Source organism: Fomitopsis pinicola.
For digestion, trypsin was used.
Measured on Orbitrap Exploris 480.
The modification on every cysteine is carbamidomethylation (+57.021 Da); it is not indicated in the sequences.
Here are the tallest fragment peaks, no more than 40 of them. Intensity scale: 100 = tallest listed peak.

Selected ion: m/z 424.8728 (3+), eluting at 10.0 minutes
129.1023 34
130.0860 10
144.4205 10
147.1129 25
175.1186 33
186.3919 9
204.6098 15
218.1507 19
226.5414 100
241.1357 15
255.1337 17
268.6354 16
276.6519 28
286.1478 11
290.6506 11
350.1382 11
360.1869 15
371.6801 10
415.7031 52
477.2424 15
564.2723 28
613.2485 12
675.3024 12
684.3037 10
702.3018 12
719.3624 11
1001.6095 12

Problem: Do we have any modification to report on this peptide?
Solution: Negative.

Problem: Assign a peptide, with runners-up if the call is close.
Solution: HRNTAESTNSR (99%)

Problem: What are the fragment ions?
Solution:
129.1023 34 none
130.0860 10 none
144.4205 10 none
147.1129 25 none
175.1186 33 y1
186.3919 9 none
204.6098 15 b3^2
218.1507 19 none
226.5414 100 none
241.1357 15 none
255.1337 17 b4^2
268.6354 16 none
276.6519 28 none
286.1478 11 none
290.6506 11 b5^2
350.1382 11 none
360.1869 15 none
371.6801 10 none
415.7031 52 none
477.2424 15 y4
564.2723 28 y5
613.2485 12 none
675.3024 12 y6-H2O
684.3037 10 none
702.3018 12 none
719.3624 11 none
1001.6095 12 none

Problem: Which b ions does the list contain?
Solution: b3, b4 and b5.